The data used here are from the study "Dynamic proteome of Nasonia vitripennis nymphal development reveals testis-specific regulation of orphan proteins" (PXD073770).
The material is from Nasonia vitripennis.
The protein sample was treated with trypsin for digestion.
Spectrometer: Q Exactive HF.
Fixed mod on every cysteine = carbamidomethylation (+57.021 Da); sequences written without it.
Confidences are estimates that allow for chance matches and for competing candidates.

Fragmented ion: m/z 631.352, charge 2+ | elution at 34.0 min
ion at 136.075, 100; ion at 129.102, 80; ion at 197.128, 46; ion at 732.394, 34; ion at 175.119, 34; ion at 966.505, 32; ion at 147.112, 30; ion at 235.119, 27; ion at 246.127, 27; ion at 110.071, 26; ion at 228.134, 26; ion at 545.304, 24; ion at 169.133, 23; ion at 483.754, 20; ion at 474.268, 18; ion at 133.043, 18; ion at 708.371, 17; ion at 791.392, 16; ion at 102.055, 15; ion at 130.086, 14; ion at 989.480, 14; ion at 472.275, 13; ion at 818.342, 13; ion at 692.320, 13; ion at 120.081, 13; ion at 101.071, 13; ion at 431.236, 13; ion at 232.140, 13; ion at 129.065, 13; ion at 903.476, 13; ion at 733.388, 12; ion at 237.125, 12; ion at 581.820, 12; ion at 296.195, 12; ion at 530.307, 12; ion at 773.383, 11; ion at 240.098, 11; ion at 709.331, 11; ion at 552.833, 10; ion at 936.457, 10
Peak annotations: {"imm E": 102.055, "imm H": 110.071, "y_1-H2O": 129.102, "y_1-NH3": 130.086, "imm Y": 136.075, "y_1": 147.112, "a_2": 169.133, "b_2": 197.128, "PH internal": 235.119, "b_3": 296.195, "PVPH internal": 431.236, "y_4": 472.275, "y_8 2+": 483.754, "b_5": 530.307, "y_10 2+": 581.820, "y_6": 732.394, "y_8": 966.505}
Top candidate: VPVPHPYPVEK - firm
Modified residues: none; Share of listed intensity explained: 58%; Bonds covered: 6 of 10; Organism: Nasonia vitripennis; Residues the ladder does not order: P4-H5, P6-Y7, P8-E10